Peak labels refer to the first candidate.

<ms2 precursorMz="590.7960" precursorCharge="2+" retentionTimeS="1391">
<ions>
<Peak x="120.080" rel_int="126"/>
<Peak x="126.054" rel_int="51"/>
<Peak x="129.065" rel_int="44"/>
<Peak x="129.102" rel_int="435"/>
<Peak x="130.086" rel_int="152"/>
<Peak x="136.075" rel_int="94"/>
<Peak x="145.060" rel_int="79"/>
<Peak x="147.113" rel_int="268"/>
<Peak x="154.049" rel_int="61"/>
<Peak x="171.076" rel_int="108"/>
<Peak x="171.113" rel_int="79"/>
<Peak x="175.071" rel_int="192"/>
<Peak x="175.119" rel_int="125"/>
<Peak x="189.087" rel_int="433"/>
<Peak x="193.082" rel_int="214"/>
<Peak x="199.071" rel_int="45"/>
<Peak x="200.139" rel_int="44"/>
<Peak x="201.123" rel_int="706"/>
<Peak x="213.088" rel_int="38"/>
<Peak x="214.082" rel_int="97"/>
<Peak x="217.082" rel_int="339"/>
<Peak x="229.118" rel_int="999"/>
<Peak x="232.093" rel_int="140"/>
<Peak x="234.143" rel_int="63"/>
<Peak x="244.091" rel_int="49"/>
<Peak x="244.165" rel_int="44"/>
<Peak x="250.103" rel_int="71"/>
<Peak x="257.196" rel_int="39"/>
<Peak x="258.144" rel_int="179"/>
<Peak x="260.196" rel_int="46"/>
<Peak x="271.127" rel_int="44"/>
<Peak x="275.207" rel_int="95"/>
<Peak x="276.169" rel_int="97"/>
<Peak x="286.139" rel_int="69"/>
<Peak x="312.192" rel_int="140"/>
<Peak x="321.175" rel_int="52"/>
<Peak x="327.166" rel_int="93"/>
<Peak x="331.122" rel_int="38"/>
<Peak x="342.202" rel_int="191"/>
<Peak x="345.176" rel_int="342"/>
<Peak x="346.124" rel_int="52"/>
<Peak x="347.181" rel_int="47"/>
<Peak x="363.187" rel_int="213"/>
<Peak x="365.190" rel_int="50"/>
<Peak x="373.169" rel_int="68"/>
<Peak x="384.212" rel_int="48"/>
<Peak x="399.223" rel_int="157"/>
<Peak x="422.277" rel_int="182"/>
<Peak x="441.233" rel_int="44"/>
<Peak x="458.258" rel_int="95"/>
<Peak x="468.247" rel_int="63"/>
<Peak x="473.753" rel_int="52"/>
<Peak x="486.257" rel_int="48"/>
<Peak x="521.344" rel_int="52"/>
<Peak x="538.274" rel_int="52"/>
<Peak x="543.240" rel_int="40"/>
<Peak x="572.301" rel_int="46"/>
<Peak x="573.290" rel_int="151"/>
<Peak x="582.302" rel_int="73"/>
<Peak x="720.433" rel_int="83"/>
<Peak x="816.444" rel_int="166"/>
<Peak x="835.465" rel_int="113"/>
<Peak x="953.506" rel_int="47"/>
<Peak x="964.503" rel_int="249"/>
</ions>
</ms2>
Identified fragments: y(1) +K at 147.11; y(2) +K at 275.21; y(3) +F at 422.28; y(4) +V at 521.34; y(6) +QA at 720.43; y(7) +D at 835.47; y(8) +E at 964.50; b(2) +SE at 217.08; b(3) +E at 346.12; y(1)-H2O at 129.10; y(1)-NH3 at 130.09; y(2)-H2O at 257.20; y(8)-H2O++ at 473.75; y(9)-H2O++ at 538.27; b(2)-H2O at 199.07; a(2) at 189.09; immonium F at 120.08
Putative peptide: SEEDQAVFKK, probability 0.99
Molecular formula: C51H81N13O19
Precursor error: +0.2 ppm
Backbone bonds with an ion: 7 of 9
Measured neutral mass: 1179.577 Da
Peptide ends: one end was not made by the enzyme

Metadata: Organism: Arabidopsis thaliana. Enzyme used for proteolysis: trypsin. Note that the data were acquired on Orbitrap Exploris 480 with HCD fragmentation.